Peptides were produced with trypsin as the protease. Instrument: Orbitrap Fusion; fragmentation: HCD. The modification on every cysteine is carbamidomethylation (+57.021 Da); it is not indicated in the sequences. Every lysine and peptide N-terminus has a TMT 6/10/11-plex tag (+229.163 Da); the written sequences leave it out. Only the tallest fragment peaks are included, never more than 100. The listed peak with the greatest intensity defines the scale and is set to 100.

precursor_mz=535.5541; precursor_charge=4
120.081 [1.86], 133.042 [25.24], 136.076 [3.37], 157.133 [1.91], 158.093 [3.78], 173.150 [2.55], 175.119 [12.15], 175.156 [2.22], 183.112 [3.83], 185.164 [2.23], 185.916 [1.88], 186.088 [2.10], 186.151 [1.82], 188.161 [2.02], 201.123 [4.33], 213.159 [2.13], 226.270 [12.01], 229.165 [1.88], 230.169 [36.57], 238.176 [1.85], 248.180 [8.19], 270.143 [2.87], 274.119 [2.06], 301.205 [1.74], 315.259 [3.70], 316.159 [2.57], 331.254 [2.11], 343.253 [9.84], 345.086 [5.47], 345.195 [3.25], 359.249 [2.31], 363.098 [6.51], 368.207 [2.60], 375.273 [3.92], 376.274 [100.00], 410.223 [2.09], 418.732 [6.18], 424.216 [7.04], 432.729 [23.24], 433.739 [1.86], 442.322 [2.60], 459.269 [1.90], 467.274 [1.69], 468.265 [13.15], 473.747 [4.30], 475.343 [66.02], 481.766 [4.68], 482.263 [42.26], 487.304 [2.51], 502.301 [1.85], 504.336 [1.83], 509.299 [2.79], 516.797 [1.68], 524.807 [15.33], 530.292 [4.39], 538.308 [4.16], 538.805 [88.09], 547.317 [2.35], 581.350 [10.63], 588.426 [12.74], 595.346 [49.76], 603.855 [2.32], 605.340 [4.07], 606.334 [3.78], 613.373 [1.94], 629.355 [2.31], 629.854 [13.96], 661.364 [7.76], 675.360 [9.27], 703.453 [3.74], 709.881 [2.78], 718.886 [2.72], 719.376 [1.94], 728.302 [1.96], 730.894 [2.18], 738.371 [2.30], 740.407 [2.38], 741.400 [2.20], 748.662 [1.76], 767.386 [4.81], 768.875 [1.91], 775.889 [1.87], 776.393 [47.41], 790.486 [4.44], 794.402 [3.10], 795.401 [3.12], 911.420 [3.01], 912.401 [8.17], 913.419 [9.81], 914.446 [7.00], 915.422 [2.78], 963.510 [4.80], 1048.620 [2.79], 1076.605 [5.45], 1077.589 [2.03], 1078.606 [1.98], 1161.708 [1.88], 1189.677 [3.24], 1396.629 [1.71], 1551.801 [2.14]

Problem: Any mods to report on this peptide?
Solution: No, none to report.

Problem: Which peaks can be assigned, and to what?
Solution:
immonium C(cam) 133.042
int. VL-CO 185.164
int. VL 213.159
intact tag 230.169
y2++ 238.176
int. LC 274.119
int. CSD-H2O 345.086
b1+ 345.195
y1-NH3+ 359.249
int. CSD 363.098
b4++ 368.207
y1+ 376.274
b5-NH3++ 424.216
b5++ 432.729
b6-NH3++ 473.747
y2+ 475.343
b6++ 482.263
b7-NH3++ 530.292
b7++ 538.805
y3+ 588.426
b8++ 595.346
b9++ 675.360
y4+ 703.453
b10-H2O++ 709.881
b10++ 718.886
b11-H2O++ 767.386
b11++ 776.393
y5+ 790.486
b6+ 963.510
b7+ 1076.605
b8+ 1189.677

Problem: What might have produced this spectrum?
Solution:
- DRPHEVLLCSDLVK, 99%

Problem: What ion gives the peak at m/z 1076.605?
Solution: The ion at m/z 1076.605 is b7+, corresponding to the first 7 residues (DRPHEVL), charge 1+.

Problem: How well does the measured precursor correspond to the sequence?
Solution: The m/z should be 535.5554 in theory, so the error is -2.4 ppm.